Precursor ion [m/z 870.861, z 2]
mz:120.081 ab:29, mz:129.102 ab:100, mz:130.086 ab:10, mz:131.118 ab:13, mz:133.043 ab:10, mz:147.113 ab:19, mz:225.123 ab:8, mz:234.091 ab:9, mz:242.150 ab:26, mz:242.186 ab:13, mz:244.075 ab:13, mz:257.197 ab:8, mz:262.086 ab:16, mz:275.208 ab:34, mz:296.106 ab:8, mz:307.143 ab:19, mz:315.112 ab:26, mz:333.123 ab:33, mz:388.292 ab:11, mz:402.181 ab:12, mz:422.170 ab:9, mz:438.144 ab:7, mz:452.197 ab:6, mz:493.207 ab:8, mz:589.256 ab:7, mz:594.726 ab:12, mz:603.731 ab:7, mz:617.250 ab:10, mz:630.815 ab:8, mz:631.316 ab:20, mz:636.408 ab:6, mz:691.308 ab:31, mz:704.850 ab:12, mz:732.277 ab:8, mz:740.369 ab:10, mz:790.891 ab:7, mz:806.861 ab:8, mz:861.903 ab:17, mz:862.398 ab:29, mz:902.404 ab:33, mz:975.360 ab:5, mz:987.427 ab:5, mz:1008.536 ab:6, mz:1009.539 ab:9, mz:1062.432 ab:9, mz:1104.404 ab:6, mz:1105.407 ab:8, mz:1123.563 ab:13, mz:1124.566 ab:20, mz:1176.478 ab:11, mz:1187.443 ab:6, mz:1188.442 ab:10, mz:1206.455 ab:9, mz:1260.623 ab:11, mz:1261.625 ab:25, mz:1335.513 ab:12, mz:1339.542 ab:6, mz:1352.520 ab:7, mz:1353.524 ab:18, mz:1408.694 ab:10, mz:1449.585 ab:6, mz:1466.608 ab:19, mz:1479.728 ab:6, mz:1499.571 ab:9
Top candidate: LQC[+57.0215]YNC[+57.0215]PNPTADC[+57.0215]K
Match probability: 99%
Modifications: carbamidomethylation on C3, carbamidomethylation on C6 and carbamidomethylation on C13
Calculated monoisotopic mass: 1739.7066 Da
Share of listed intensity explained: 36%
Bonds covered: 10 of 13
From protein: CD59 glycoprotein (CD59, P13987)
Position in protein: 26-39
Taxon: Homo sapiens
Precursor neutral mass: 1739.707 Da
Peptide ends: one end was not made by the enzyme
Residues whose order the peaks leave open: L1-Q2, P7-N8, P9-T10
Peak labels: y1-H2O (129.10) | y1-NH3 (130.09) | immonium C(cam) (133.04) | y1 (147.11) | b2-NH3 (225.12) | b2 (242.15) | y2 (307.14) | b3 (402.18) | y3 (422.17) | internal C[+57.0215]YN (438.14) | y4 (493.21) | y6 (691.31) | y8 (902.40) | y9 (1062.43) | y10 (1176.48) | y11 (1339.54) | y12 (1499.57)

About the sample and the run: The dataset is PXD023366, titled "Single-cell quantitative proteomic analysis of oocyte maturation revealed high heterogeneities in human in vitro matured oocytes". The sample material stems from Homo sapiens. Sample details: material: oocyte (single cell); time: germinal vesicle stage; treatment: none (immature). Proteolysis: trypsin. Tandem mass spectra were obtained on Q Exactive HF by means of HCD fragmentation.